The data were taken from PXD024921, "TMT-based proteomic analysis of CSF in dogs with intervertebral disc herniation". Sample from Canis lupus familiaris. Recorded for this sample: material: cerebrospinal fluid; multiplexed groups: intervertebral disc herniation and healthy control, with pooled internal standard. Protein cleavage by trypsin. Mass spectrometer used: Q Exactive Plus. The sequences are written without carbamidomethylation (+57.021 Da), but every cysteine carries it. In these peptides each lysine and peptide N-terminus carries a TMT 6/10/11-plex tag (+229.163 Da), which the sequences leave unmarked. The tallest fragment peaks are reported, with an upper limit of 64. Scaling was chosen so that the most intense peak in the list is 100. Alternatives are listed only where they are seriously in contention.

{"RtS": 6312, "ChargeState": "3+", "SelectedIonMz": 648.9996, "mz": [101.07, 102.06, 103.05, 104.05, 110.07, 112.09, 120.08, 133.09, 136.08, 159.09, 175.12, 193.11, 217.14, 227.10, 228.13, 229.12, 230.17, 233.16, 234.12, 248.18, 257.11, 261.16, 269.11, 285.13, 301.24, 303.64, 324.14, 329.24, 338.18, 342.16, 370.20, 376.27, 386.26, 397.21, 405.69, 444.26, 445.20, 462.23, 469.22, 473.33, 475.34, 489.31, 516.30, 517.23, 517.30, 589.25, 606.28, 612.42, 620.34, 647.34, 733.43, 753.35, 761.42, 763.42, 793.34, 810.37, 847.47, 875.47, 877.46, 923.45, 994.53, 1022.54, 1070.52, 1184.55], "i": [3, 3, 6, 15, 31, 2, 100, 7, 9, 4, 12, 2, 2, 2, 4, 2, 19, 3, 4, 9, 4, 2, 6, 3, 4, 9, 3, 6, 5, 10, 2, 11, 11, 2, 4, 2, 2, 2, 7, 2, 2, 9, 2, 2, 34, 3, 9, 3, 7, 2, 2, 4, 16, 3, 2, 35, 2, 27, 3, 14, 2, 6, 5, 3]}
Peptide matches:
#1 VGMMLNFLGFHMYR | 0.99
Formula: C87[13C]4H138N21[15N]O19S3
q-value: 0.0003
Peak assignments: 175.12 = y1 | 338.18 = y2 | 469.22 = y3 | 606.28 = y4 | 303.64 = y4^2 | 753.35 = y5 | 810.37 = y6 | 405.69 = y6^2 | 923.45 = y7 | 462.23 = y7^2 | 1070.52 = y8 | 329.24 = b1 | 386.26 = b2 | 517.30 = b3 | 761.42 = b5 | 875.47 = b6 | 1022.54 = b7 | 589.25 = y4-NH3 | 793.34 = y6-NH3 | 301.24 = a1 | 489.31 = a3 | 733.43 = a5 | 847.47 = a6 | 228.13 = internal LN | 233.16 = internal FL-CO | 261.16 = internal FL | 269.11 = internal HM | 285.13 = internal FH | 342.16 = internal GFH | 104.05 = imm M | 110.07 = imm H | 112.09 = imm R-NH3 | 120.08 = imm F | 136.08 = imm Y | 230.17 = tag ion